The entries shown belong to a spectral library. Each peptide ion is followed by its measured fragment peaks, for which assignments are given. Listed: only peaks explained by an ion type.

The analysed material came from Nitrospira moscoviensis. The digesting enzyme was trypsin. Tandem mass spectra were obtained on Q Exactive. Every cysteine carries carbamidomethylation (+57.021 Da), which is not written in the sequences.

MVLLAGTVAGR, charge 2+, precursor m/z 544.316
86.0966 999 imm L/I
104.0532 133 imm M
112.0871 135 imm R-NH3
175.1181 380 y1
199.1795 83 int(LL-CO)
203.1205 615 a2
227.1755 111 int(LL)
231.1150 661 b2
344.1985 249 b3
560.3110 342 y6
631.3513 382 y7
744.4240 272 y8
857.5071 240 y9
Certainty: 0.99

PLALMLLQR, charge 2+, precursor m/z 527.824
84.0447 38 imm Q-NH3
86.0967 536 imm L/I
101.0710 55 imm Q
104.0528 501 imm M
112.0874 26 imm R-NH3
157.1330 59 int(LA-CO)
158.0913 38 y1-NH3
175.1181 245 y1
183.1484 999 a2
185.1277 79 int(LA)
211.1429 427 b2
245.1294 43 int(LM)
282.1802 370 b3
286.1501 85 y2-NH3
316.1671 87 int(ALM)
367.2709 60 a4
395.2625 35 b4
416.2581 54 y3
429.2515 46 int(LALM)
660.3821 231 y5
773.4689 224 y6
844.5029 631 y7
957.5809 205 y8
Certainty: 0.99

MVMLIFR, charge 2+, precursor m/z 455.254
72.0812 431 imm V
86.0967 914 imm L/I
104.0528 732 imm M
120.0805 577 imm F
175.1180 430 y1
203.1202 999 a2
217.1354 100 int(ML-CO)
231.1156 340 b2
245.1320 142 int(ML)
305.1604 236 y2-NH3
322.1844 106 y2
435.2674 141 y3
548.3522 243 y4
679.3965 541 y5
778.4482 93 y6
Certainty: 0.98

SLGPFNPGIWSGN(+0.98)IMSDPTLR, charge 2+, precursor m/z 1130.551
155.0804 108 int(GP)
175.1181 78 y1
201.1221 20 b2
217.1324 102 int(PF-CO)
245.1266 50 int(PF)
258.1439 30 b3
268.1638 67 int(LGP)
269.1232 31 int(NPG)
288.2017 24 y2
302.1482 37 int(GPF)
337.1839 21 b4-H2O
359.1695 156 int(PFN)
416.1896 141 int(GPFN)
454.2418 32 int(PGIW)
468.2899 32 y4-H2O
469.2769 34 y4-NH3
484.2534 57 b5-H2O
486.3008 999 y4
502.2624 44 b5
598.2958 32 b6-H2O
599.2814 70 b6-NH3
601.3241 19 y5
616.3076 26 b6
688.3624 37 y6
753.3618 31 b8-NH3
819.3996 60 y7
822.9044 35 y15++
866.4411 20 b9-NH3
932.4812 279 y8
1029.4980 20 y9-H2O
1047.5039 75 y9
1104.5234 101 y10
1191.5631 171 y11
1377.6359 235 y12
1490.7362 26 y13
1547.7426 52 y14
1626.8011 18 y15-H2O
1644.8035 283 y15
Certainty: 0.99